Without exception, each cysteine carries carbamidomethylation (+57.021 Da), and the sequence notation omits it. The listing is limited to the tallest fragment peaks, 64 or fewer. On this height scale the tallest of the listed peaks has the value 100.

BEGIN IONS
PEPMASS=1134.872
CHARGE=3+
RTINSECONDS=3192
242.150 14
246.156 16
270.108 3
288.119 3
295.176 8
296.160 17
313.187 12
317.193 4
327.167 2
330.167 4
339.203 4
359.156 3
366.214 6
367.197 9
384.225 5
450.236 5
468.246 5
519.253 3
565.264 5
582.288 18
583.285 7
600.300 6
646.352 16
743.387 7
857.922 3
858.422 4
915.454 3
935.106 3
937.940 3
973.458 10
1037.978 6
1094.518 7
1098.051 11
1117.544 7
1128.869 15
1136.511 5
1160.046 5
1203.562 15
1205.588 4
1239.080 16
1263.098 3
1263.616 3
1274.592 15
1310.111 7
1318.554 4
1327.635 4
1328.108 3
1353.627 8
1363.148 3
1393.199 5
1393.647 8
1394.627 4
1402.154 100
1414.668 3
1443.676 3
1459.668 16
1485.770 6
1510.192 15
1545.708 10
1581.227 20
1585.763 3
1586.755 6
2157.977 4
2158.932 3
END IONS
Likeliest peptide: QIAATDPSAAASMLEACGGDAERLTGPDVTEAAR
How sure: secure
Modifications: only the fixed ones
Intensity explained: 81%
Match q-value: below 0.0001
Protein: Glucokinase (FRAAL5091, Q0RFL1)
Order not shown by the fragments: Q1-I2, G18-D20, A21-T25, G26-D28, V29-E31, A33-R34
Annotation: y28++ = 1402.154; y32++ = 1581.227; b6-H2O+ = 582.288; b3-NH3+ = 296.160; y24++ = 1239.080; y29++ = 1459.668; y6+ = 646.352; y2+ = 246.156; y25++ = 1274.592; y30++ = 1510.192; y23++ = 1203.562; precursor-H2O+++ = 1128.869; b2+ = 242.150; b3+ = 313.187; y31++ = 1545.708; y19++ = 973.458; b4-NH3+ = 367.197; y28-NH3++ = 1393.647; b3-H2O+ = 295.176; y27++ = 1353.627; y26++ = 1310.111; y14++ = 743.387; y21++ = 1094.518; y14+ = 1485.770; b4-H2O+ = 366.214; y20++ = 1037.978; b6+ = 600.300; b5-NH3+ = 468.246; y22++ = 1160.046; b4+ = 384.225; y3+ = 317.193; int(VTE) = 330.167; y17++ isotope = 858.422; int(AATD) = 359.156; int(GPD) = 270.108; y17++ = 857.922; y9+ = 915.454; y18++ = 937.940; int(ATD) = 288.119; int(PSAA) = 327.167

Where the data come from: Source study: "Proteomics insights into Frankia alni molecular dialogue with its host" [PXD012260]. This sample is of Frankia alni ACN14a origin. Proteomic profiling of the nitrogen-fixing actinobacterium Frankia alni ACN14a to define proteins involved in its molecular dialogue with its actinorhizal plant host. enzyme=trypsin. Acquisition instrument: Q Exactive.